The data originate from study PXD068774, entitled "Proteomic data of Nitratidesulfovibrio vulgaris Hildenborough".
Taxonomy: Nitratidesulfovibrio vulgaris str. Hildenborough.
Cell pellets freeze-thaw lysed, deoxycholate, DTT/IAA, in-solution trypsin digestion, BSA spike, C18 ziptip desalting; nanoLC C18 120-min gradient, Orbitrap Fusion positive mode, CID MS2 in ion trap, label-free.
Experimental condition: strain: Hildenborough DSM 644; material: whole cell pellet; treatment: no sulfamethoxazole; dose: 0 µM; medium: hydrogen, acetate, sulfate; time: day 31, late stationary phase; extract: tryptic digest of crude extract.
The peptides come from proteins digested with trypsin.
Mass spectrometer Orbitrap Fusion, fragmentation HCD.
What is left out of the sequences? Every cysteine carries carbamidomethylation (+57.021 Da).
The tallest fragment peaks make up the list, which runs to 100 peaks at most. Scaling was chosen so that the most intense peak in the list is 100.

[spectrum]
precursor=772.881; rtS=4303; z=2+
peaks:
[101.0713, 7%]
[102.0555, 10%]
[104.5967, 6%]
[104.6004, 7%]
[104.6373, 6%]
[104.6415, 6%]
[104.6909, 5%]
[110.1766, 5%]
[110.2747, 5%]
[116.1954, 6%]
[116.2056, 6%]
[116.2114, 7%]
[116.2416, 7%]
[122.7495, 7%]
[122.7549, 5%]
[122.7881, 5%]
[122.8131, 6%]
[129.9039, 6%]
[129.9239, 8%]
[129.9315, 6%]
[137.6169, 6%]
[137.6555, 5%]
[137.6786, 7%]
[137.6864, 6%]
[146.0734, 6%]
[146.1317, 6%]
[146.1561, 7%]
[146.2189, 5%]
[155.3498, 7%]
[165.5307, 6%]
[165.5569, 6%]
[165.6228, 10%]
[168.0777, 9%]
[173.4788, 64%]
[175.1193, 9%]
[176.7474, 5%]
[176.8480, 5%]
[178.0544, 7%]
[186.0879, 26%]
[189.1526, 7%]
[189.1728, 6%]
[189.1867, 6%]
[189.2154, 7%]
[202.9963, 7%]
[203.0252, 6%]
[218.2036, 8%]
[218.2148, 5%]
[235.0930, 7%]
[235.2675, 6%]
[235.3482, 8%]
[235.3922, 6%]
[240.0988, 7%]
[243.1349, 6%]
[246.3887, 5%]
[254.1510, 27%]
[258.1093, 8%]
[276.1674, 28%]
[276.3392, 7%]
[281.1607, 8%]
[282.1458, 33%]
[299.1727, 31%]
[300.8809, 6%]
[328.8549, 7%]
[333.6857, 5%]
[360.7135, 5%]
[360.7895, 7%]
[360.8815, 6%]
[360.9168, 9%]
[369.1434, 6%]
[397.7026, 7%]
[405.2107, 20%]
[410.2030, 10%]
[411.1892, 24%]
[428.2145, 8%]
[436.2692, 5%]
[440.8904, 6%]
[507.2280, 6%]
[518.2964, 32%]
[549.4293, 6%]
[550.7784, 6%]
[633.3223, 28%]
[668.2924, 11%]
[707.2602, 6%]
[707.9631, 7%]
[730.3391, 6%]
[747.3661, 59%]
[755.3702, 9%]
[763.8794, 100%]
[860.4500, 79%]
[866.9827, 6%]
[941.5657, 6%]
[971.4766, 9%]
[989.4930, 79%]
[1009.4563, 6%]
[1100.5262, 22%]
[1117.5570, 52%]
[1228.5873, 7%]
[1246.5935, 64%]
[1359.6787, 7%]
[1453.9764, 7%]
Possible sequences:
* QGIEQELNDLETR, confident, 99%
PTMs: none
Elemental formula: C63H105N19O26
Theoretical neutral mass: 1543.7478 Da
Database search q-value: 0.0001
Species: Nitratidesulfovibrio vulgaris
Residues the ladder does not order: Q1-G2
Assignments: {"763.8794": "p-H2O++", "860.4500": "y7+", "989.4930": "y8+", "1246.5935": "y10+", "747.3661": "y6+", "1117.5570": "y9+", "282.1458": "b3-NH3+", "518.2964": "y4+", "299.1727": "b3+", "633.3223": "y5+", "276.1674": "y2+", "186.0879": "b2+", "411.1892": "b4-NH3+", "1100.5262": "y9-NH3+", "405.2107": "y3+", "668.2924": "b6-NH3+", "410.2030": "b4-H2O+", "102.0555": "immonium E", "971.4766": "y8-H2O+", "175.1193": "y1+", "168.0777": "b2-H2O+", "258.1093": "EQ internal", "428.2145": "b4+", "281.1607": "b3-H2O+", "240.0988": "EQ-H2O internal", "1359.6787": "y11+", "101.0713": "a1+", "1228.5873": "y10-H2O+", "1009.4563": "b9-H2O+", "730.3391": "y6-NH3+", "243.1349": "IE internal"}